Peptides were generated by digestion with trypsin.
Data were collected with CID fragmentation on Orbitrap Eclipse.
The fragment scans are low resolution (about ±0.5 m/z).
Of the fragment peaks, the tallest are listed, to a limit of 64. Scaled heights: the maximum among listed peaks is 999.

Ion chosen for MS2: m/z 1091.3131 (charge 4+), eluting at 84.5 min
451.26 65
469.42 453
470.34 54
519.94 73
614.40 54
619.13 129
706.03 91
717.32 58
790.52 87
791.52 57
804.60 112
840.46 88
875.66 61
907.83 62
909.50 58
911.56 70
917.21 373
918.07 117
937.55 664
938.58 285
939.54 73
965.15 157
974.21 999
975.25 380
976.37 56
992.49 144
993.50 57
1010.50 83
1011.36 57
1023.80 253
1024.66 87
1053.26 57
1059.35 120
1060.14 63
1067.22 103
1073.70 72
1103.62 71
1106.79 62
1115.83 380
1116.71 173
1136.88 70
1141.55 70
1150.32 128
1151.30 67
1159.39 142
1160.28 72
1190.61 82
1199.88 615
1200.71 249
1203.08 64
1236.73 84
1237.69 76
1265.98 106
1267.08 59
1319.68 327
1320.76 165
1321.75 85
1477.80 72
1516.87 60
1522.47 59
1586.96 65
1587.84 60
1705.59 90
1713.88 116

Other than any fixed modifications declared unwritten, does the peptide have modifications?
Yes, it bears a TMTpro tag on the N-terminus and a TMTpro tag on K36.

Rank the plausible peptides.
(+304.21)-DLTGVNAQSEPVASGWELASVNPEPVSSPTTPPEYK(+304.21)
Confidence in the match: 99%
Could also be: n/a

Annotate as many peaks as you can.
y(1) at 451.26; y(2) at 614.40; y(4) at 840.46; y(5) at 937.55; y(5)++ at 469.42; y(6)++ at 519.94; y(8) at 1236.73; y(8)++ at 619.13; y(10)++ at 706.03; y(14)++ at 917.21; y(15)++ at 974.21; y(17)++ at 1067.22; y(26)++ at 1522.47; b(5) at 790.52; b(8) at 1103.62; b(9) at 1190.61; b(10) at 1319.68; b(19)++ at 1115.83; b(22)++ at 1265.98; b(19)-H2O++ at 1106.79; b(21)-H2O++ at 1199.88; y(16)++ or b(17)++ at 1023.80; b(20)-H2O++ or y(19)-H2O++ at 1150.32; y(19)++ or b(20)++ at 1159.39; b(5) isotope at 791.52; y(5) isotope at 938.58; y(8) isotope at 1237.69; b(10) isotope at 1320.76

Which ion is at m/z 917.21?
For m/z 917.21, the assignment is y(14)++: the last 14 residues (PEPVSSPTTPPEYK), charge 2+.

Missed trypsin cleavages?
Missed sites: 0.

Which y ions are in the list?
y1, y2, y4, y5, y6, y8, y10, y14, y15, y17 and y26.